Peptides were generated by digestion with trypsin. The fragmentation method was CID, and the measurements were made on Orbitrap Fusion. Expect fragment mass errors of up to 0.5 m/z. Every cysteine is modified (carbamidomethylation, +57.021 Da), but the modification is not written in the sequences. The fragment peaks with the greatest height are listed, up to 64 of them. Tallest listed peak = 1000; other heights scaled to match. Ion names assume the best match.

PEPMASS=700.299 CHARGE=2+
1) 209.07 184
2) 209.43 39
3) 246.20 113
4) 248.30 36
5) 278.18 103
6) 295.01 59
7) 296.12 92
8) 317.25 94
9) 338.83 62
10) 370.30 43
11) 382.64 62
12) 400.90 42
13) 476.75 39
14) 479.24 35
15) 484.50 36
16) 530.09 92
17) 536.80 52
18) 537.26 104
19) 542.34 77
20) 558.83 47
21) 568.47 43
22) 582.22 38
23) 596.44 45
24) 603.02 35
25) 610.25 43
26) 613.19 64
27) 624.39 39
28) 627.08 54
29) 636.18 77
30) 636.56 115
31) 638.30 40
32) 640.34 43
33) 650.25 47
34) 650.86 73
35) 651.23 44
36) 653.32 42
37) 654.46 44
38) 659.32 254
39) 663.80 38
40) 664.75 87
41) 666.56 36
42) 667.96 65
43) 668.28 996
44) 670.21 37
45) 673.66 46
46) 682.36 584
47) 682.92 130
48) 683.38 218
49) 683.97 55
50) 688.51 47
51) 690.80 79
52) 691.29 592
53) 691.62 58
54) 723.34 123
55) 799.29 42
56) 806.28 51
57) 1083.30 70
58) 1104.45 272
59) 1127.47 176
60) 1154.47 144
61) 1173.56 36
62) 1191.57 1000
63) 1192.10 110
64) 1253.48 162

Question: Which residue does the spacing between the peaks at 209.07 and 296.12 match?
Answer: The separation is 87.05, consistent with serine (S) at residue mass 87.03.

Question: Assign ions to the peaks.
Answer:
ion	m/z
y2	246.20
y3	317.25
y5	537.26
y7	723.34
y10	1104.45
y11	1191.57
y11++	596.44
y12++	664.75
b2	209.07
b3	296.12
b5	530.09
b10	1083.30
b11	1154.47
b12	1253.48
y11-H2O	1173.56
b3-H2O	278.18
b6-H2O	659.32
precursor-H2O++	691.29

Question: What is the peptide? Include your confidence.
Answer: AHSSM[Oxidation]M[Oxidation]GEGYAVK
Match confidence: firm, 99%